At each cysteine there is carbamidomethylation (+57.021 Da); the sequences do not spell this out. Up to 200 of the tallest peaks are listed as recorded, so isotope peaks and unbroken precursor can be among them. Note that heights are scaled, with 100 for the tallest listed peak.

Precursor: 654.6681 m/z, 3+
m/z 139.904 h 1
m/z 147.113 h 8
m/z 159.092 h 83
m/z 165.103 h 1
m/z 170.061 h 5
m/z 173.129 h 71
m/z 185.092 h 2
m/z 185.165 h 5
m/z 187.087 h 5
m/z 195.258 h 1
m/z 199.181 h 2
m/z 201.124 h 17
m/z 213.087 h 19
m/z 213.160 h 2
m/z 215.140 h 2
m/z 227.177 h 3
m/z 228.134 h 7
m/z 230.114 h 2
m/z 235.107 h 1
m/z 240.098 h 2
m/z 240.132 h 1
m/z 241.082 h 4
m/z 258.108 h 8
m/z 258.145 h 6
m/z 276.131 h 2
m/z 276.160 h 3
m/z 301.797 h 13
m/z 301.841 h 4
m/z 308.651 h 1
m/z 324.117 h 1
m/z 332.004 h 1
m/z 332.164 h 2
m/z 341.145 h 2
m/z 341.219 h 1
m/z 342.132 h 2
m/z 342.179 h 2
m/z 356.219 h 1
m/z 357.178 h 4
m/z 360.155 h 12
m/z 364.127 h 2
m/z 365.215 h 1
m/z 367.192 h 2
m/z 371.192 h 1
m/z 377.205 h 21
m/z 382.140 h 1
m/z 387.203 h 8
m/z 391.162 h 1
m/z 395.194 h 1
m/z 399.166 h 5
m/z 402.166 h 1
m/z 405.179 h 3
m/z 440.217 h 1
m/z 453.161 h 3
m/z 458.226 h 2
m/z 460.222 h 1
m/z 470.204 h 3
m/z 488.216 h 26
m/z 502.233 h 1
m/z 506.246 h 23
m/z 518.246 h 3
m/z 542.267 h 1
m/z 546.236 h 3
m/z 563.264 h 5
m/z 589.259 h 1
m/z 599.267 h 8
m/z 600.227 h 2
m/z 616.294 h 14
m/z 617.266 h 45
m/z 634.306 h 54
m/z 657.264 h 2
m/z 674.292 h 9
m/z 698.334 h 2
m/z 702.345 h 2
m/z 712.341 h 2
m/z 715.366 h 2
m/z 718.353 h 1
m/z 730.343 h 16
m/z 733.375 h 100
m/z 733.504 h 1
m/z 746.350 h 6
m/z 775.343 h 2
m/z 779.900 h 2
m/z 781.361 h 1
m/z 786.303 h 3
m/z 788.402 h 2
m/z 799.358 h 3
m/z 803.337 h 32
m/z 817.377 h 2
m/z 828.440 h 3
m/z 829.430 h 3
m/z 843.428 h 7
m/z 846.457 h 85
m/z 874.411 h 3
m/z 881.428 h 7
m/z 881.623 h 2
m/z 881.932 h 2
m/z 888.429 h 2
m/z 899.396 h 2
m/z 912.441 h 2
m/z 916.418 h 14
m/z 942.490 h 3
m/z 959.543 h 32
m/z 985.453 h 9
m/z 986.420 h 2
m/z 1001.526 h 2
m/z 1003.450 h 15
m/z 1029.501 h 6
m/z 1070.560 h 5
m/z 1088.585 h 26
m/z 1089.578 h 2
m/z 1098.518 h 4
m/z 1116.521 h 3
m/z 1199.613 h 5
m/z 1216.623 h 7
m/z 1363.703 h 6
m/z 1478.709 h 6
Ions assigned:
m/z 147.113: y1 +K
m/z 276.160: y2 +E
m/z 377.205: y3 +T
m/z 506.246: y4 +E
m/z 634.306: y5 +Q
m/z 733.375: y6 +V
m/z 367.192: y6 2+
m/z 846.457: y7 +L
m/z 959.543: y8 +L
m/z 1088.585: y9 +E
m/z 1363.703: y11 +FQ
m/z 788.402: y13 2+ +PD
m/z 881.428: y14 2+ +W
m/z 201.124: b2 +SI
m/z 387.203: b3 +W
m/z 746.350: b6 +PDF
m/z 874.411: b7 +Q
m/z 1003.450: b8 +E
m/z 258.145: y2-H2O
m/z 616.294: y5-H2O
m/z 308.651: y5-H2O 2+
m/z 715.366: y6-H2O
m/z 828.440: y7-H2O
m/z 829.430: y7-NH3
m/z 1070.560: y9-H2O
m/z 1199.613: y10-NH3
m/z 985.453: b8-H2O
m/z 986.420: b8-NH3
m/z 1098.518: b9-H2O
m/z 173.129: a2
m/z 718.353: a6
m/z 185.092: internal PD-CO
m/z 185.165: internal LV-CO
m/z 199.181: internal LL-CO
m/z 213.087: internal PD
m/z 213.160: internal LV
m/z 227.177: internal LL
m/z 228.134: internal VQ
m/z 230.114: internal QE-CO
m/z 240.098: internal QE-H2O
m/z 258.108: internal QE
m/z 341.219: internal LVQ
m/z 356.219: internal ELL
m/z 357.178: internal VQE
m/z 360.155: internal PDF
m/z 371.192: internal QEL
m/z 391.162: internal DFQ
m/z 399.166: internal WPD
m/z 405.179: internal FQE
m/z 458.226: internal VQET
m/z 488.216: internal PDFQ
m/z 546.236: internal WPDF
m/z 730.343: internal PDFQEL
m/z 159.092: W immonium
m/z 881.932: y14 2+ isotope
Peptide: SIWPDFQELLVQETEK - 99%
Mods: none
Chemical formula: C90H136N20O29
Theoretical neutral mass: 1960.9782 Da
Precursor error: +2.2 ppm
Share of listed intensity explained: 75%
Backbone bonds with an ion: 13 of 15
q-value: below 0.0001
Protein's organism: Sordaria macrospora
Neutral mass: 1960.982 Da
Order taken from the database: S1-I2, P4-D5

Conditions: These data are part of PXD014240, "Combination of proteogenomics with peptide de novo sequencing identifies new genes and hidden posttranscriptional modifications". The analysed material came from Sordaria macrospora. Sample details: strain: R19027 (wild type); genotype: wild type; genome: PRJNA391581; material: mycelium; time: 7 days; medium: BMM liquid medium; method: trypsin digestion, pH 8. Digestion protease: trypsin.